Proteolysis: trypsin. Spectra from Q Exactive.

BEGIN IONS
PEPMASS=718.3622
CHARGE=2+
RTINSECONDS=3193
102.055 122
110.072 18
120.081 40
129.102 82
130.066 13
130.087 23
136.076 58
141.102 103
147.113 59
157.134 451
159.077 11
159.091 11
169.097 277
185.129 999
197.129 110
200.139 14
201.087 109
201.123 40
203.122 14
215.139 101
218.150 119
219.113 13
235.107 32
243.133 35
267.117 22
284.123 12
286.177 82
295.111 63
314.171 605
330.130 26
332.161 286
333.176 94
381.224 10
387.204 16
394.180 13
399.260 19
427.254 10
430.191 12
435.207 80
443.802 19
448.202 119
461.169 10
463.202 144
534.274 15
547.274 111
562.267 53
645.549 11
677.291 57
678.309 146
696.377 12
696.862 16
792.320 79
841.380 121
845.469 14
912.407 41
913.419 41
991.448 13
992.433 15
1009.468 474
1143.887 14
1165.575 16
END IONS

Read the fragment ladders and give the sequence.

Precursor m/z 718.3622, charge 2+, neutral mass 1434.710 Da.

y ladder, starting at 19.018 for water plus a proton, read from the C-terminus:
y1 147.113: +128.095 = K
y2 218.150: +71.037 = A
y3 333.176: +115.026 = D
y4 448.202: +115.026 = D
y5 547.274: +99.072 = V
y6 678.309: +131.035 = M
y7 841.380: +163.071 = Y
y8 912.407: +71.027 = A
y9 1009.468: +97.061 = P
Last y ion to whole peptide (MH+): 426.25 = a gap (residues unknown)

The b ladder begins at 1.007 (a proton) and is read from the N-terminus:
b2 185.129: +184.122 = a gap that may be A + L/I (this step gives no order)
b3 314.171: +129.042 = E
b4 427.254: +113.083 = L/I

Reading, N- to C-terminus: (184.122 Da)ELPAYMVDDAK (unresolved stretches are given as masses). Leu and Ile weigh the same, so both are written L.

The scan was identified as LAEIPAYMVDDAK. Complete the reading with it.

184.122 = LA (calculated 184.121)
The peptide's calculated mass is 1434.706 Da.

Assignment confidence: very strong
Identified fragments: 185.129 (b2), 314.171 (b3), 1009.468 (y9), 157.134 (a2), 332.161 (PAY internal), 169.097 (PA internal), 678.309 (y6), 463.202 (PAYM internal), 102.055 (immonium E), 841.380 (y7), 218.150 (y2), 448.202 (y4), 547.274 (y5), 201.087 (AE internal), 141.102 (PA-CO internal), 215.139 (EI-CO internal), 333.176 (y3), 286.177 (a3), 129.102 (y1-H2O), 295.111 (YM internal), 147.113 (y1), 136.076 (immonium Y), 562.267 (PAYMV internal), 912.407 (y8), 201.123 (y2-NH3), 243.133 (EI internal), 235.107 (AY internal), 330.130 (VDD internal), 130.087 (y1-NH3), 267.117 (YM-CO internal), 399.260 (a4), 992.433 (y9-NH3), 200.139 (y2-H2O), 991.448 (y9-H2O), 394.180 (YMV internal), 430.191 (y4-H2O), 427.254 (b4), 461.169 (MVDD internal)